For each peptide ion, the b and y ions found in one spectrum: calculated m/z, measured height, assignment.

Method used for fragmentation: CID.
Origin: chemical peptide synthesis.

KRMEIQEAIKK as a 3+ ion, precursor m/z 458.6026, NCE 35
147.113 219 y1
275.208 73 y2
285.203 97 b2
329.689 268 b5²⁺
358.719 97 y6²⁺
388.292 97 y3
393.718 219 b6²⁺
415.261 268 y7²⁺
416.244 49 b3
493.758 292 b8²⁺
545.286 195 b4
550.300 439 b9²⁺
588.372 536 y5
614.348 999 b10²⁺
623.353 926 y10²⁺
658.370 171 b5
716.430 146 y6
786.429 73 b6
986.509 49 b8
1099.593 171 b9

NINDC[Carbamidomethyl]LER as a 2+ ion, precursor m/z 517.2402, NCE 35
175.119 20 y1
228.134 210 b2
304.162 50 y2
342.177 20 b3
403.677 20 y6²⁺
417.246 30 y3
457.204 30 b4
460.219 90 y7²⁺
577.276 60 y4
692.303 120 y5
730.319 20 b6
806.346 999 y6
859.361 30 b7

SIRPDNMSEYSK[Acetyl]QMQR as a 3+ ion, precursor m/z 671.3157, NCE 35
227.642 20 b4²⁺
281.642 20 y4²⁺
285.156 30 b5²⁺
303.178 210 y2
357.224 60 b3
366.695 40 y5²⁺
407.697 40 b7²⁺
410.211 120 y6²⁺
434.218 350 y3
451.213 100 b8²⁺
454.277 20 b4
491.742 260 y7²⁺
515.735 260 b9²⁺
556.264 80 y8²⁺
562.277 460 y4
569.304 60 b5
597.266 519 b10²⁺
599.780 180 y9²⁺
640.782 380 b11²⁺
665.300 30 y10²⁺
683.347 50 b6
722.321 20 y11²⁺
725.835 420 b12²⁺
732.382 220 y5
779.835 20 y12²⁺
789.865 529 b13²⁺
814.388 110 b7
819.414 410 y6
828.361 50 y13²⁺
855.385 669 b14²⁺
901.420 110 b8
906.412 40 y14²⁺
919.414 999 b15²⁺
982.477 210 y7
1030.462 270 b9
1111.520 40 y8
1193.526 100 b10
1198.552 10 y9
1280.558 30 b11
1450.663 10 b12

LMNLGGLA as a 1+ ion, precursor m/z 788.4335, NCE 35
359.175 154 b3
430.266 115 y5
472.259 192 b4
529.280 154 b5
544.309 269 y6
586.302 230 b6
699.386 999 b7

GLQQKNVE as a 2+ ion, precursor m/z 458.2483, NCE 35
148.060 328 y1
171.113 98 b2
247.129 115 y2
299.171 164 b3
309.166 33 y5²⁺
361.172 49 y3
373.196 999 y6²⁺
384.722 524 b7²⁺
427.230 131 b4
429.738 49 y7²⁺
489.267 147 y4
555.325 82 b5
617.325 344 y5
669.368 131 b6
745.384 164 y6
768.436 852 b7
858.468 16 y7